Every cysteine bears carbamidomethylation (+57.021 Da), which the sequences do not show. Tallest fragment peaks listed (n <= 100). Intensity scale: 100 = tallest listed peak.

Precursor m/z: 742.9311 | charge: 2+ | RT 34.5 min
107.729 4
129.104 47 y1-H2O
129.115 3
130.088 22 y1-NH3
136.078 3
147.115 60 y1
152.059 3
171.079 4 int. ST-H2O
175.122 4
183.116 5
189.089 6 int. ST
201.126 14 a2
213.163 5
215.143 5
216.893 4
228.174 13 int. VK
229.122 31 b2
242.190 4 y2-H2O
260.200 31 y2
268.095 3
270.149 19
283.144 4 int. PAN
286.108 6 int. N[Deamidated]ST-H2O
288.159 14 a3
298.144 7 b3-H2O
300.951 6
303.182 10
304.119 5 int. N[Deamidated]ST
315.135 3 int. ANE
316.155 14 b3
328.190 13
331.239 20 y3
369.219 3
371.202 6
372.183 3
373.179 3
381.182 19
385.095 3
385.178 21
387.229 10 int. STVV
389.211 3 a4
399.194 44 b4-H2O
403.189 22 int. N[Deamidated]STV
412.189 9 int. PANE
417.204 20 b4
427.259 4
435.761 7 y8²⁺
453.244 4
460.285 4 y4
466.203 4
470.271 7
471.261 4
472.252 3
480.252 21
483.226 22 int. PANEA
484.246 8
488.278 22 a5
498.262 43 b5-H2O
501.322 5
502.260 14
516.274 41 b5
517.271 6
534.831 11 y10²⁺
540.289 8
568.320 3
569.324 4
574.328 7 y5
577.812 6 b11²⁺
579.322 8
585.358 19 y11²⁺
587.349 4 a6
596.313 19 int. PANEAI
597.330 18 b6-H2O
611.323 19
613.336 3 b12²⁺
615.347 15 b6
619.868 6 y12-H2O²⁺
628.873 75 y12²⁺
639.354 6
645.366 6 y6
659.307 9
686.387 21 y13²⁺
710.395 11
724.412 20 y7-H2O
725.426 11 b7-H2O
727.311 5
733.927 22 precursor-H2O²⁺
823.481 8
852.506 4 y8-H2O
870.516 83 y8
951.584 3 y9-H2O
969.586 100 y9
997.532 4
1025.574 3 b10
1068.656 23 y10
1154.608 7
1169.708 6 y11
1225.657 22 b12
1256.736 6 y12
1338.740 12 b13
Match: LN[Deamidated]STVVKPANEAIK
Assignment confidence: 99%
PTMs: deamidation on N2
Calculated monoisotopic mass: 1483.8246 Da
Bond coverage: 12 of 13
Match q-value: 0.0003
Residues whose order the peaks leave open: K7-P8

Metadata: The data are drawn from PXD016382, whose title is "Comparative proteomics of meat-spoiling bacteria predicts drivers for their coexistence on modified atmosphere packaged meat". The sample: material: bacterial cells; medium: meat simulation medium; time: exponential growth phase. The protein sample was treated with trypsin for digestion. The measurements used Q Exactive HF-X as the mass spectrometer and HCD for fragmentation.